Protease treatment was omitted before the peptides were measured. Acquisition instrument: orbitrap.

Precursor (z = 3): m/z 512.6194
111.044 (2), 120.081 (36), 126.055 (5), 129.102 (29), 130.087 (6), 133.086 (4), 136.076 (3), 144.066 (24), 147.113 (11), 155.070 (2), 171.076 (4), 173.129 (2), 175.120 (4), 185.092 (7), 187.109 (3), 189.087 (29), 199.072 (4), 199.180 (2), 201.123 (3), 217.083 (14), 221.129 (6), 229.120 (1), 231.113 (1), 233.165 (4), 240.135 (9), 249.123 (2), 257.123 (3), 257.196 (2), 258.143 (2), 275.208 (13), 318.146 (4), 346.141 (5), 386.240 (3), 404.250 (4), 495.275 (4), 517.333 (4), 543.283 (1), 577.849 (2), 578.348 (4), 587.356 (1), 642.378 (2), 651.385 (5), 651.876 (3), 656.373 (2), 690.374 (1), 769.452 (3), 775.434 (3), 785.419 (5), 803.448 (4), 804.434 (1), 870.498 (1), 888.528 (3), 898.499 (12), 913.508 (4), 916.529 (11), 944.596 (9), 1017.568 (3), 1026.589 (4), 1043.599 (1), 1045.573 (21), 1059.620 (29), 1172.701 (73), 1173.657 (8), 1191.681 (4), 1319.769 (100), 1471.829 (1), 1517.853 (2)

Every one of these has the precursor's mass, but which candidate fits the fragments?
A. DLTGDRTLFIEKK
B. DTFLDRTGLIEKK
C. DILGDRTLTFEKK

B = DTFLDRTGLIEKK.

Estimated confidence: 99%
Identified fragments: 147.113 = y1+ +K; 275.208 = y2+ +K; 404.250 = y3+ +E; 517.333 = y4+ +I; 944.596 = y8+; 1059.620 = y9+ +D; 1172.701 = y10+ +L; 1319.769 = y11+ +F; 217.083 = b2+ +DT; 129.102 = y1-H2O+; 130.087 = y1-NH3+; 257.196 = y2-H2O+; 386.240 = y3-H2O+; 577.849 = y10-H2O++; 651.385 = y11-H2O++; 651.876 = y11-NH3++; 199.072 = b2-H2O+; 346.141 = b3-H2O+; 189.087 = a2+; 201.123 = int. LD-CO; 221.129 = int. TF-CO; 229.120 = int. LD; 231.113 = int. TF-H2O; 240.135 = int. EK-H2O; 249.123 = int. TF; 258.143 = int. EK; 120.081 = F immonium